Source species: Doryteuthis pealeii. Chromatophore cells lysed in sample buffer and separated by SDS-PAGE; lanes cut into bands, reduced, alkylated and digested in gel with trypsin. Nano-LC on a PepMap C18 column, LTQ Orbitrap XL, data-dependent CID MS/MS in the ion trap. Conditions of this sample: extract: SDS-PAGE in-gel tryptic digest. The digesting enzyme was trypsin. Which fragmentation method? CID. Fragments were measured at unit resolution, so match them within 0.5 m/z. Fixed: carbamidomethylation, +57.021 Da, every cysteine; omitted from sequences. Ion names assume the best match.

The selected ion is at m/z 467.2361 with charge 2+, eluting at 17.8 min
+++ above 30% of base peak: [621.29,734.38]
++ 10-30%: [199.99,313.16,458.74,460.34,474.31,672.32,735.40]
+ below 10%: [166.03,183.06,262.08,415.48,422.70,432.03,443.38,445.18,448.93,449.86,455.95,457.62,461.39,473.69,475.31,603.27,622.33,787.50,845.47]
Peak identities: 262.08 [y_2+], 474.31 [y_4+], 621.29 [y_5+], 734.38 [y_6+], 432.03 [y_7++], 199.99 [b_2+], 313.16 [b_3+], 460.34 [b_4+], 672.32 [b_6+], 183.06 [b_2-NH3+], 461.39 [b_4+ isotope], 475.31 [y_4+ isotope], 622.33 [y_5+ isotope], 735.40 [y_6+ isotope]
Assignment: AQLFPDDK [very strong, 99%]
Mods: none
Molecular formula: C42H64N10O14
Monoisotopic mass: 932.4603 Da
Intensity explained: 83%
Backbone bonds with an ion: 5 of 7
Protein match: Reflectin-like protein B1 (D3UA45)
Position in protein: 248-255
Precursor neutral mass: 932.458 Da